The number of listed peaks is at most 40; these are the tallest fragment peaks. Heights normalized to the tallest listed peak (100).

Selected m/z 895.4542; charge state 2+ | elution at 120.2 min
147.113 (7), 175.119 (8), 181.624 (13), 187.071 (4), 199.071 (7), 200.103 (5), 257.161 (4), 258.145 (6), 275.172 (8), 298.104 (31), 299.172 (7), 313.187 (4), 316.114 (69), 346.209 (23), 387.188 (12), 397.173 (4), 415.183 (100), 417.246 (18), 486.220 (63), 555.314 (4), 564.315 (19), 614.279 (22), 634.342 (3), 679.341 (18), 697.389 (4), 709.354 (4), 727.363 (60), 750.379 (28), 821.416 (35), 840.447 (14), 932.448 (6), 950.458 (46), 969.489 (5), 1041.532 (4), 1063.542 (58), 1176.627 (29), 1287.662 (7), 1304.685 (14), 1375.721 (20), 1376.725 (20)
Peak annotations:
ion	m/z
y1 +K	147.113
y2 +Q	275.172
y3 +A	346.209
y4 +A	417.246
y5 +F	564.315
y6 +D	679.341
y7 +A	750.379
y8 +A	821.416
y9 +E	950.458
y10 +L	1063.542
y11 +L	1176.627
y12 +Q	1304.685
y13 +A	1375.721
b2 +[Acetyl]-GS	187.071
b3 +E	316.114
b4 +V	415.183
b5 +A	486.220
b6 +Q	614.279
b7 +L	727.363
b8 +L	840.447
b9 +E	969.489
y2-H2O	257.161
y2-NH3	258.145
y9-H2O	932.448
y12-NH3	1287.662
b3-H2O	298.104
b4-H2O	397.173
b7-H2O	709.354
a4	387.188
int AQ	200.103
int VAQ	299.172
int AQL	313.187
y13 isotope	1376.725
Best candidate: [Acetyl]-GSEVAQLLEAADFAAQK (confident, 99%)
Molecular formula: C78H124N20O28
Theoretical neutral mass: 1788.8894 Da
Backbone bonds with an ion: 15 of 16
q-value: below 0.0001
Neutral mass: 1788.894 Da
Order not fixed by the main ion series: G1-S2

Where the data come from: The biological source of the sample is Cricetulus griseus. Peptides were generated by digestion with trypsin. Acquisition: HCD on Orbitrap Eclipse.